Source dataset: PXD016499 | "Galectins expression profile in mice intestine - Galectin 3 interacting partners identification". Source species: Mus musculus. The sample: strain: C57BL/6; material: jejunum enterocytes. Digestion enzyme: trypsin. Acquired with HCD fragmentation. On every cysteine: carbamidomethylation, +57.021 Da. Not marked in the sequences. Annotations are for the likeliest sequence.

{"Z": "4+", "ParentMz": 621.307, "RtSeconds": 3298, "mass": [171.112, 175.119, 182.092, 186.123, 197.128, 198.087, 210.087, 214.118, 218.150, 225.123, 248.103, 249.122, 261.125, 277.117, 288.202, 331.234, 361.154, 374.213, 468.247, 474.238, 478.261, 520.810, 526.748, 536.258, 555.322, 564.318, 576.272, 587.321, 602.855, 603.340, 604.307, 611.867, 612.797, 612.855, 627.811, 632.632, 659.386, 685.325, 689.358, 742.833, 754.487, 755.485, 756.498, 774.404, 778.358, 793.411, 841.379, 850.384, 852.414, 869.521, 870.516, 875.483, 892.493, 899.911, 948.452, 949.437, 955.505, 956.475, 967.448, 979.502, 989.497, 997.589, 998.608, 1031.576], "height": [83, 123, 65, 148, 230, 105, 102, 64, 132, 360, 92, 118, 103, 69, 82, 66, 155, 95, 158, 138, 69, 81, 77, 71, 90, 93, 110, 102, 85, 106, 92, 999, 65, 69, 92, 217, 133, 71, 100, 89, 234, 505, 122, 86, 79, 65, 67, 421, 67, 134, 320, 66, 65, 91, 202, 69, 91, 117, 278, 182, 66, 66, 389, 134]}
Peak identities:
m/z 175.119: y1
m/z 659.386: y5
m/z 774.404: y6
m/z 989.497: y8
m/z 627.811: y11²⁺
m/z 685.325: y12²⁺
m/z 742.833: y13²⁺
m/z 778.358: y14²⁺
m/z 850.384: y16²⁺
m/z 899.911: y17²⁺
m/z 948.452: y18²⁺
m/z 632.632: y18³⁺
m/z 214.118: b2
m/z 361.154: b3
m/z 474.238: b4
m/z 587.321: b5
m/z 841.379: y16-H2O²⁺
m/z 186.123: a2
m/z 374.213: int M(ox)LL
Candidate sequences: {"NVM(ox)LLPVGSADDGAHSQN(deam)EKLNR": "85%", "NVM(ox)LLPVGSADDGAHSQNEKLN(deam)R": "10%"}
Mods: oxidation on M3 and deamidation on N18
Share of listed intensity explained: 26%
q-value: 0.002
Source protein: Cytosolic non-specific dipeptidase (Cndp2, Q9D1A2)
Position in protein: 431-453
Neutral mass: 2481.199 Da
Order not shown by the fragments: N1-V2, G8-S9, G13-H15, S16-Q17, E19-N22